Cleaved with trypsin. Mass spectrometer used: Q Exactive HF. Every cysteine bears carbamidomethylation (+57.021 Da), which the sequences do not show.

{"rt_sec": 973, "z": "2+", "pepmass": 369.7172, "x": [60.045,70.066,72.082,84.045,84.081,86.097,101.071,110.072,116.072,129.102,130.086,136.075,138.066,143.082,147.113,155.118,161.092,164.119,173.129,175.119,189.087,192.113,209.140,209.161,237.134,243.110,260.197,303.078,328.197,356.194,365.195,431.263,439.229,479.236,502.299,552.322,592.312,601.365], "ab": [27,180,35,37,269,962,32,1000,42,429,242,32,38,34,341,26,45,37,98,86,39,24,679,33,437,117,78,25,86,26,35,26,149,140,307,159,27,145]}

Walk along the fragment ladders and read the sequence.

The neutral mass of the precursor (m/z 369.7172, 2+) is 737.420 Da.

y ions read from the C-terminal end; the starting point is water plus a proton (19.018):
y1 147.113: +128.095 = K
y2 260.197: +113.084 = L/I
y4 431.263: +171.066 = possibly G + N (order not shown)
y5 502.299: +71.036 = A
y6 601.365: +99.066 = V
MH+ - last y ion: 137.06 = H

The b ladder begins at 1.007 (a proton) and is read from the N-terminus:
b2 237.134: +236.127 = possibly H + V (order not shown)
b? 365.195: +128.061 = possibly Q, or A + G (order not shown)
b? 479.236: +114.041 = N
b? 592.312: +113.076 = L/I
Difference between MH+ less water and the last b ion: 128.10 = K

Joining the ladders at b 365.195 and y 431.263: 57.02 = G

Calculated mass 737.418 Da; matched peptide HVAGNLK. The ladders do not distinguish L from I.

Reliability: 0.99
Explained peaks: [(147.113, "y1"), (260.197, "y2"), (431.263, "y4"), (502.299, "y5"), (601.365, "y6"), (237.134, "b2"), (365.195, "b4"), (479.236, "b5"), (592.312, "b6"), (129.102, "y1-H2O"), (130.086, "y1-NH3"), (209.140, "a2"), (243.110, "AGN internal"), (356.194, "AGNL internal"), (72.082, "imm. V"), (84.081, "imm. K-NH3"), (86.097, "imm. L/I"), (110.072, "imm. H")]